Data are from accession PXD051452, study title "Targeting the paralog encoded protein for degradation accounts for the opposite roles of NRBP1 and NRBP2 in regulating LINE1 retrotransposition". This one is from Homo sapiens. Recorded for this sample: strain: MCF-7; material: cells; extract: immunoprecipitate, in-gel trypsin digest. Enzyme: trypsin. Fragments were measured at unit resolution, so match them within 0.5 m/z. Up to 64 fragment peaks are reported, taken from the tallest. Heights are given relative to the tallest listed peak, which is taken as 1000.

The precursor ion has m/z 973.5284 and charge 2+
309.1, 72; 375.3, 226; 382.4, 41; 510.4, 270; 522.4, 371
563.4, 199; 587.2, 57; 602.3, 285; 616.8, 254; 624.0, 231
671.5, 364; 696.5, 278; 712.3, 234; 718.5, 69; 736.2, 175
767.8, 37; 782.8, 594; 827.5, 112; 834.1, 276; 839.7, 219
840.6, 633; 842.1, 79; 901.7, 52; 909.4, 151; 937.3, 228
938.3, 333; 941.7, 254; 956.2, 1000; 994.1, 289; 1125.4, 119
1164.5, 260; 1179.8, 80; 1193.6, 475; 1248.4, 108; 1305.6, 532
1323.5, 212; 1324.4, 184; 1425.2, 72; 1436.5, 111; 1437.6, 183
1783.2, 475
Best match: [Acetyl]-LLLQGEADQSLLTFIDK
Conf.: probable
PTMs: acetylation on the N-terminus
Elemental formula: C88H144N20O29
Monoisotopic mass: 1945.0408 Da
Error: +0.7 ppm
Bonds covered: 7 of 16
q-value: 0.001
Protein: DNA-dependent protein kinase catalytic subunit (PRKDC, P78527)
Location: 3051-3067
Species: Homo sapiens
Measured neutral mass: 1945.042 Da
Residues whose order the peaks leave open: L1-L2, G5-E6, D8-T13, I15-K17
Annotated peaks: y3 (375.3) | b3 (382.4) | b4 (510.4) | y4 (522.4) | y11-H2O^2+ (616.8) | b6 (696.5) | y6-H2O (718.5) | y14^2+ (782.8) | y15^2+ (839.7) | y10 (1179.8) | b11-NH3 (1193.6)